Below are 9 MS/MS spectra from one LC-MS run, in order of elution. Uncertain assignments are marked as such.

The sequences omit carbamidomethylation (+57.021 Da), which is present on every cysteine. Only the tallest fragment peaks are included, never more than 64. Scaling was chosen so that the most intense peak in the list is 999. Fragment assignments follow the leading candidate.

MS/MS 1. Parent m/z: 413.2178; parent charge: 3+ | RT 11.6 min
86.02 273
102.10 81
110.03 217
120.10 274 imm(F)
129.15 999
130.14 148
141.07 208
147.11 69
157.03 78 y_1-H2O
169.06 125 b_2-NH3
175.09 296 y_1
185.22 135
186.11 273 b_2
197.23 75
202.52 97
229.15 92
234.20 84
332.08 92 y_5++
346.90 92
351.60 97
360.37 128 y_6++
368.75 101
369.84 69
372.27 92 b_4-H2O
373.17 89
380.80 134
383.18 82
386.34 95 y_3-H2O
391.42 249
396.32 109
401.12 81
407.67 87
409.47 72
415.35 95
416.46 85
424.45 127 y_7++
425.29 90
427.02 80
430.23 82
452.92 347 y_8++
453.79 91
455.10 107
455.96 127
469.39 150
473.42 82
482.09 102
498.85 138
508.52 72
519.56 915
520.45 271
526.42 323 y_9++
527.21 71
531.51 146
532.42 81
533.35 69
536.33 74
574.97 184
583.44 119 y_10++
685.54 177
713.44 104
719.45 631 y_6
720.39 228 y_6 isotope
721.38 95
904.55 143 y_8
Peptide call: ANFGKGEETKR isolated at M+1 - very strong, 99%
Formula: C52H85N17O18; Protein: Non-specific serine/threonine protein kinase (TGME49_313900, S8GBZ5); Observed mass: 1236.632 Da (M+1 peak)

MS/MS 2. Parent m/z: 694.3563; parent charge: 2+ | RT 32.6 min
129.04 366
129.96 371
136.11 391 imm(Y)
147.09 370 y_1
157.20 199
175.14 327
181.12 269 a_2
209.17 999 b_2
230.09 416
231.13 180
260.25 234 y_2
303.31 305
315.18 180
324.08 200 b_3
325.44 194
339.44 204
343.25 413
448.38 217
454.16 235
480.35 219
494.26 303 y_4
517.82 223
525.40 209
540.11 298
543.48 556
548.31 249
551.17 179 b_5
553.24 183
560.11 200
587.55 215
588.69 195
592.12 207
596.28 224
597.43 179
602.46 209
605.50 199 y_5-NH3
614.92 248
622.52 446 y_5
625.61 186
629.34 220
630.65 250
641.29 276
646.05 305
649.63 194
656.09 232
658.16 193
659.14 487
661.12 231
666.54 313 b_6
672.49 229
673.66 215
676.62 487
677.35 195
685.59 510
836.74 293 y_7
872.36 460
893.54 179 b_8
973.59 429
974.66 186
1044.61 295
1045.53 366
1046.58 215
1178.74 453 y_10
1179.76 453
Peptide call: AHDQVDVQYALK isolated at M+1 - very strong, 99%
Formula: C61H95N17O20; Protein: SAC3/GANP family protein (TGME49_250830, A0A125YZ84); Observed mass: 1386.698 Da (M+1 peak)

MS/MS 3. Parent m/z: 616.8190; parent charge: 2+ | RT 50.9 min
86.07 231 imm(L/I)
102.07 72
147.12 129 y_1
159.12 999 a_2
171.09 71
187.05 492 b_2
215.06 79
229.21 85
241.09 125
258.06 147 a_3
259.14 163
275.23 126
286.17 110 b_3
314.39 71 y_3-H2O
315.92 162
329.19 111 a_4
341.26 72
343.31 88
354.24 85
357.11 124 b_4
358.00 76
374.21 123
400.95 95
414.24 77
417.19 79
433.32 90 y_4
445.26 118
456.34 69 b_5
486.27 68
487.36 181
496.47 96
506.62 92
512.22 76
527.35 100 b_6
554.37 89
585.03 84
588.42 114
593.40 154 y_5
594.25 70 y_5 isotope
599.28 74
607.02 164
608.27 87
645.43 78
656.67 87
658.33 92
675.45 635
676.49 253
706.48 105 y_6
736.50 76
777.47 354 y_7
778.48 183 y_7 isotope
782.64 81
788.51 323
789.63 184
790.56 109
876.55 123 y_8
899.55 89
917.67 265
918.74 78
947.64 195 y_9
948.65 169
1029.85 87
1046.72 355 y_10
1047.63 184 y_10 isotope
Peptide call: N[Deamidated]AVAVALCTQGK - strong, 95%
Formula: C51H89N15O18S; Protein: Ribosomal protein RPS16 (RPS16, A0A125YT03); Observed mass: 1231.623 Da

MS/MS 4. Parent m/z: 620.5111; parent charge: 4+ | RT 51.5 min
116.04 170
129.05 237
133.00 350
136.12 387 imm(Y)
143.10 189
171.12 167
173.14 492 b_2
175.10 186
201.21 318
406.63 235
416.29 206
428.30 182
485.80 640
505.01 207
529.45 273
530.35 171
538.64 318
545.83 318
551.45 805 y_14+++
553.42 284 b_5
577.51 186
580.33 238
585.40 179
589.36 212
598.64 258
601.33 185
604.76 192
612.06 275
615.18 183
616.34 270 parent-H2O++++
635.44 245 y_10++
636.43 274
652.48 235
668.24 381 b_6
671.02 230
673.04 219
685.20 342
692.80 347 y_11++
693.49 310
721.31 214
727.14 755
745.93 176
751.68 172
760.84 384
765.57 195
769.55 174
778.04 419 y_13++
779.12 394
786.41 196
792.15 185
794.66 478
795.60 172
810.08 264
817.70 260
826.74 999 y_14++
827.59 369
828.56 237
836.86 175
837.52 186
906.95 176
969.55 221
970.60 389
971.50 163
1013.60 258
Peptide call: N[Deamidated]GGCYDCPGIDDVKDFKEM[Oxidation]NK - strong, 95%
Formula: C102H155N27O39S3; Protein: Myosin E (TGME49_239560, A0A125YIV9); Observed mass: 2478.015 Da

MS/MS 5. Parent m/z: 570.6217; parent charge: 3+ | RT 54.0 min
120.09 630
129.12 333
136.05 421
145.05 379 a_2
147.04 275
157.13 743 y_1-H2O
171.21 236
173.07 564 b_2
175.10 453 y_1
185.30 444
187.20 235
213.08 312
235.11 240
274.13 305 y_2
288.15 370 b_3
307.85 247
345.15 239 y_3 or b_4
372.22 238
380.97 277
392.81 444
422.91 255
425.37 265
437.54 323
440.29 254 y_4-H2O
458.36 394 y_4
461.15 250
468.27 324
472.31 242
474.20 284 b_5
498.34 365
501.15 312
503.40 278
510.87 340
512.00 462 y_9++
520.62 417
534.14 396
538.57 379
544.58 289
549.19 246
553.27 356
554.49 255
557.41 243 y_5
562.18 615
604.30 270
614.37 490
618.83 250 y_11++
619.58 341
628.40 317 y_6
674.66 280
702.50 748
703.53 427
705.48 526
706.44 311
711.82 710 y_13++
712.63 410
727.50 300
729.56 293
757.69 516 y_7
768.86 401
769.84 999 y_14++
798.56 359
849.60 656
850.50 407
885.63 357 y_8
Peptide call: N[Deamidated]GDGELTHQEAVLAVR - strong, 95%
Formula: C71H116N22O27; Protein: Calmodulin (TGME49_305050, A0A125YT26); Observed mass: 1708.843 Da

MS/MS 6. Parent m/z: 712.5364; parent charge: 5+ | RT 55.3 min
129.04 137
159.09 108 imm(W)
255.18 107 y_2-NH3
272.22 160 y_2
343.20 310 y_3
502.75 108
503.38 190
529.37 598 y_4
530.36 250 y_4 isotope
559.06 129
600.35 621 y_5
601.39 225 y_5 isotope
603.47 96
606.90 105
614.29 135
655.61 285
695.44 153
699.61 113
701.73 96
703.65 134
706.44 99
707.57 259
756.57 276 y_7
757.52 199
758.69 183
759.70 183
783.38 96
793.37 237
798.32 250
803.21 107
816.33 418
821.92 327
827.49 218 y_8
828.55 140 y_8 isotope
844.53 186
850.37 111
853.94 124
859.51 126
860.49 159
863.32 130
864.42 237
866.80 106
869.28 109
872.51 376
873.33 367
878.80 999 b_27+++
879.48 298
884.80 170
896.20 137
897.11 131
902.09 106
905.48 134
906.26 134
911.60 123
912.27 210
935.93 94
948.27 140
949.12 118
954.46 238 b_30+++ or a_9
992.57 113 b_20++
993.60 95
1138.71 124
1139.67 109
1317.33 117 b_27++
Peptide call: EN[Deamidated]DPADDHSHGTHVAGTIGAHGNNGIGVAGVAWAPR - weak, 40%; or ENDPADDHSHGTHVAGTIGAHGNN[Deamidated]GIGVAGVAWAPR - very weak, 35%; or ENDPADDHSHGTHVAGTIGAHGN[Deamidated]NGIGVAGVAWAPR - very weak, 5%
The peaks do not settle the modification site.
Observed mass: 3557.646 Da

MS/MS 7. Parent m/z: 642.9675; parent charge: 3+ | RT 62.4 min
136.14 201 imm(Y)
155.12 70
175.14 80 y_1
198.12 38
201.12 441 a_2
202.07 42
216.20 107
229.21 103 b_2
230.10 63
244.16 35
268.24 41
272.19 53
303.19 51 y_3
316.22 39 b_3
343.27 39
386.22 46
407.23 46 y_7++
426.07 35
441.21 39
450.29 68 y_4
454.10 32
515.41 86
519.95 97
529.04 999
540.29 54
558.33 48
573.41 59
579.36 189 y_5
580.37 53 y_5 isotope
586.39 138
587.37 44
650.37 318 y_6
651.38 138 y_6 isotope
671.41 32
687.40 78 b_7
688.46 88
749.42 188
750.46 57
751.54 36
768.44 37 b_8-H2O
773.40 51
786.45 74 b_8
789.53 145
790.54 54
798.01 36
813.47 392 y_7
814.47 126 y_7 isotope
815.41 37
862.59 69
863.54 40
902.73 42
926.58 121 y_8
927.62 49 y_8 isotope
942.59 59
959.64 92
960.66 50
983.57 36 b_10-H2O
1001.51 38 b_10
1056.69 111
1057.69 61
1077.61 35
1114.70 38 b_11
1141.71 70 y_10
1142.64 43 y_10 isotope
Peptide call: DISQN[Deamidated]GAVSQLYAEM[Oxidation]AGR - moderate, 65%
Observed mass: 1925.881 Da

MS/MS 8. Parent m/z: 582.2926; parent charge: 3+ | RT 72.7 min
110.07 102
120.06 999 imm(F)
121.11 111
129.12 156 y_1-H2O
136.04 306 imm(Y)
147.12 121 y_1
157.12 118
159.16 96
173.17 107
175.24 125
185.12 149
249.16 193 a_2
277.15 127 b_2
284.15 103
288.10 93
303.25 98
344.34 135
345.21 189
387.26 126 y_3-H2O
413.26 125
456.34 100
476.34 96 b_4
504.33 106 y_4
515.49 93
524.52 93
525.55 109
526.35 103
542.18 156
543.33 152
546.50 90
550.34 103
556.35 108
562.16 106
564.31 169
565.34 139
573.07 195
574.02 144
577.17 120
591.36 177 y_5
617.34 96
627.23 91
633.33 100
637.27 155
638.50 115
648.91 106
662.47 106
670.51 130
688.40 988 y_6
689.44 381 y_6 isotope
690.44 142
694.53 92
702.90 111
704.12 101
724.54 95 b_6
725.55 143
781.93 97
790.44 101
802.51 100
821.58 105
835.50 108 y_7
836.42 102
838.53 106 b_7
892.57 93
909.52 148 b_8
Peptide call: YLAQTFNAFPSVEEK isolated at M+1 - very strong, 99%
Formula: C81H118N18O25; Protein: NADH:ubiquinone reductase (non-electrogenic) (NDH2-I, A0A125YSM7); Observed mass: 1743.856 Da (M+1 peak)

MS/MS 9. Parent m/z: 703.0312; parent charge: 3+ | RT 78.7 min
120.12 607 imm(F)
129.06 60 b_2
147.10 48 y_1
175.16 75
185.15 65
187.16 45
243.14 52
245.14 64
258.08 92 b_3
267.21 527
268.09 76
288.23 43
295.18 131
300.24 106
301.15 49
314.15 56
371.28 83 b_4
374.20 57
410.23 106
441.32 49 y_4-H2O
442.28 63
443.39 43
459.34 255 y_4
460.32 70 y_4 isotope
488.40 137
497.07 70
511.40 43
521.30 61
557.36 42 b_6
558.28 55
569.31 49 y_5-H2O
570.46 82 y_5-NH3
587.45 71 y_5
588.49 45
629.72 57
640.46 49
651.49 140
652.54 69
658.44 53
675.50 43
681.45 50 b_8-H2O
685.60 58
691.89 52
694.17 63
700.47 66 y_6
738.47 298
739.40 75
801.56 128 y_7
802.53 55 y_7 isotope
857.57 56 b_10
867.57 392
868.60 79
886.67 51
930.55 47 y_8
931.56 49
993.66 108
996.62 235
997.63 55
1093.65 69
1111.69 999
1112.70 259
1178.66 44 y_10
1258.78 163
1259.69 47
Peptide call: AGELVSAAASATFETLQPSQK isolated at M+1 - very strong, 99%
Formula: C91H148N24O33; Protein: Uncharacterized protein (TGRH88_062610, A0A7J6JU10); Observed mass: 2106.072 Da (M+1 peak)

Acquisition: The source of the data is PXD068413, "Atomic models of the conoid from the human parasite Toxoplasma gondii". The sample was sourced from Toxoplasma gondii. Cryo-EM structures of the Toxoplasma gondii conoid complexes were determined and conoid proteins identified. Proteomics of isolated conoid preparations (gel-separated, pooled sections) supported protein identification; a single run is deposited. Digestion was done with trypsin. Measurements were performed with Orbitrap Eclipse as the instrument. The fragment scans are low resolution (about ±0.5 m/z).